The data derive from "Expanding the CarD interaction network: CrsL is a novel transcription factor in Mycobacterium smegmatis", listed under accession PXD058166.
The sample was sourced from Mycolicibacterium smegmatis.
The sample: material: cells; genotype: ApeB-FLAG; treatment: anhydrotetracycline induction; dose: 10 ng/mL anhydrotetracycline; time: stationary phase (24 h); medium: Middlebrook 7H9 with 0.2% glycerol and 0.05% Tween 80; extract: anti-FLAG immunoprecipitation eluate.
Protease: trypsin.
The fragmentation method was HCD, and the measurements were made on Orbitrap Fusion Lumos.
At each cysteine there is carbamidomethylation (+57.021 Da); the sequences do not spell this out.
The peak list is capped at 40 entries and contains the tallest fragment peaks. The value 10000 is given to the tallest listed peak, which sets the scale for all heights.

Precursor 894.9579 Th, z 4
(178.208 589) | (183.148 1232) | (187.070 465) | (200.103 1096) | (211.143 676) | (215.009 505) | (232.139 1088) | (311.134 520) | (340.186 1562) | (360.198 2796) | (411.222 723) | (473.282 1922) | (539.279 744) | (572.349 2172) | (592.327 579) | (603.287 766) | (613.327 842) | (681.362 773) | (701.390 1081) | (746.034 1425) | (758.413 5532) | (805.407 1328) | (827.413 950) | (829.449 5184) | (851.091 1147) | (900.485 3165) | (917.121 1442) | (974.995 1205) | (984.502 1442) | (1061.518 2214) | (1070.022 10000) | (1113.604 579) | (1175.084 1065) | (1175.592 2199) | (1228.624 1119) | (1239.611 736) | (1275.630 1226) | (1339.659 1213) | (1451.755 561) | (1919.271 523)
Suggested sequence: AGLRPADVGYLEAHGTGTSLGDPIEAQAAGEVLGAGR
Match confidence: good, 90%
Mods: none
Chemical formula: C153H246N46O53
Monoisotopic mass: 3575.7968 Da
Mass error: +1.6 ppm
Cleavages seen: 14 of 36
Protein: Polyketide synthase (pks, Q3L885)
Residues: 306-342
Species: Mycolicibacterium smegmatis
Neutral mass: 3575.802 Da
What each peak is:
(178.208 589) (n/a) | (183.148 1232) (int(PI-CO)) | (187.070 465) (int(AD)) | (200.103 1096) (int(AQ)) | (211.143 676) (int(PI)) | (215.009 505) (n/a) | (232.139 1088) (y2) | (311.134 520) (n/a) | (340.186 1562) (int(PIE)) | (360.198 2796) (y4) | (411.222 723) (int(PIEA)) | (473.282 1922) (y5) | (539.279 744) (int(PIEAQ)) | (572.349 2172) (y6) | (592.327 579) (n/a) | (603.287 766) (n/a) | (613.327 842) (n/a) | (681.362 773) (b7) | (701.390 1081) (y7) | (746.034 1425) (b23+++) | (758.413 5532) (y8) | (805.407 1328) (n/a) | (827.413 950) (n/a) | (829.449 5184) (y9) | (851.091 1147) (n/a) | (900.485 3165) (y10) | (917.121 1442) (n/a) | (974.995 1205) (b20-H2O++) | (984.502 1442) (n/a) | (1061.518 2214) (b22-NH3++) | (1070.022 10000) (b22++) | (1113.604 579) (b11) | (1175.084 1065) (b24++) | (1175.592 2199) (b24++ iso1) | (1228.624 1119) (y13) | (1239.611 736) (b25++) | (1275.630 1226) (n/a) | (1339.659 1213) (n/a) | (1451.755 561) (n/a) | (1919.271 523) (n/a)